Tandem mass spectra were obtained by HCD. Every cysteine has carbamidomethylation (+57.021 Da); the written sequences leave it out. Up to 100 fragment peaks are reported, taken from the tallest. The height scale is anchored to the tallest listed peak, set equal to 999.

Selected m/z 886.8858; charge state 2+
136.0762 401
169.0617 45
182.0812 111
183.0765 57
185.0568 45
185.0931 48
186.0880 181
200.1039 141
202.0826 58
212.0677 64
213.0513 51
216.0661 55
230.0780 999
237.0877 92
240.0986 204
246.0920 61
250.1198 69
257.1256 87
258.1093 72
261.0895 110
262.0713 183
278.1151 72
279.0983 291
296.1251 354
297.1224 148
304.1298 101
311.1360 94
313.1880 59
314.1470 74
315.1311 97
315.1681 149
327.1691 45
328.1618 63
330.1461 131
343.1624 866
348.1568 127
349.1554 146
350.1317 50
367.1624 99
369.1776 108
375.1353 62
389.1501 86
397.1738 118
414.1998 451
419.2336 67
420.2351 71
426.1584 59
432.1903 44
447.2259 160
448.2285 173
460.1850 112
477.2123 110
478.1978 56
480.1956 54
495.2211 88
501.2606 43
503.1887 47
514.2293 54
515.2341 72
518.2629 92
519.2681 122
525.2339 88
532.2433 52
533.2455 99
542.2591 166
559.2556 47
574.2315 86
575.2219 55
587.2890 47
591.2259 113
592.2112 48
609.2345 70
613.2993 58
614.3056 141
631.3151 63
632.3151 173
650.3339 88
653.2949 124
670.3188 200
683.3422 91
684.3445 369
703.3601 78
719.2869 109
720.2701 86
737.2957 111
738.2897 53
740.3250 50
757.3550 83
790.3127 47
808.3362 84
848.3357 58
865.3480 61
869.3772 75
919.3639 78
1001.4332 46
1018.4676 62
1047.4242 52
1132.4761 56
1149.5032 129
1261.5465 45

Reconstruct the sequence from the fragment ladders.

A precursor at m/z 886.8858 with charge 2+ means a neutral mass of 1771.757 Da.

y fragments, read from the C-terminus, starting with one water and one proton (19.018):
y1 182.0812: +163.0634 = Y
y2 296.1251: +114.0439 = N
y3 367.1624: +71.0373 = A
y4 495.2211: +128.0587 = Q
MH+ minus the last y ion: 1277.54 = a gap (residues unknown)

For the b series, read from the N-terminus and start from a proton (1.007):
b2 230.0780: +229.0707 = a mass that would fit D + N
b3 343.1624: +113.0844 = L/I
b4 414.1998: +71.0374 = A
b5 542.2591: +128.0593 = Q
b6 670.3188: +128.0597 = Q
b7 757.3550: +87.0362 = S
b9 1018.4676: +261.1126 = a mass that would fit F + N
b10 1149.5032: +131.0356 = M

Across the two ladders, b 1149.5032 to the complement of y 495.2211: 129.05 = E

Together the steps give [gap 229.0707]LAQQS[gap 261.1126]MEQANY, with each open stretch written as its mass. Read L as L or I.

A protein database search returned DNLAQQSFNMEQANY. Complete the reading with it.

The gap of 229.0707 is DN, calculated 229.070.
The gap of 261.1126 is FN, calculated 261.111.
The peptide's calculated mass is 1771.747 Da.

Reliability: 0.99
Peak assignments: 136.0762 is immonium Y, 182.0812 is y1, 186.0880 is internal AN, 200.1039 is internal AQ, 202.0826 is a2, 212.0677 is b2-H2O, 213.0513 is b2-NH3, 230.0780 is b2, 240.0986 is internal EQ-H2O, 246.0920 is internal NM, 257.1256 is internal QQ, 258.1093 is internal EQ, 261.0895 is internal ME, 278.1151 is y2-H2O, 279.0983 is y2-NH3, 296.1251 is y2, 313.1880 is internal LAQ, 314.1470 is internal QAN, 315.1681 is a3, 328.1618 is internal AQQ, 343.1624 is b3, 350.1317 is y3-NH3, 367.1624 is y3, 375.1353 is internal NME, 389.1501 is internal MEQ, 397.1738 is b4-NH3, 414.1998 is b4, 460.1850 is internal MEQA, 477.2123 is y4-H2O, 478.1978 is y4-NH3, 480.1956 is internal SFNM, 495.2211 is y4, 525.2339 is b5-NH3, 542.2591 is b5, 653.2949 is b6-NH3, 670.3188 is b6, 737.2957 is y6-H2O, 740.3250 is b7-NH3, 757.3550 is b7, 1001.4332 is b9-NH3, 1018.4676 is b9, 1132.4761 is b10-NH3, 1149.5032 is b10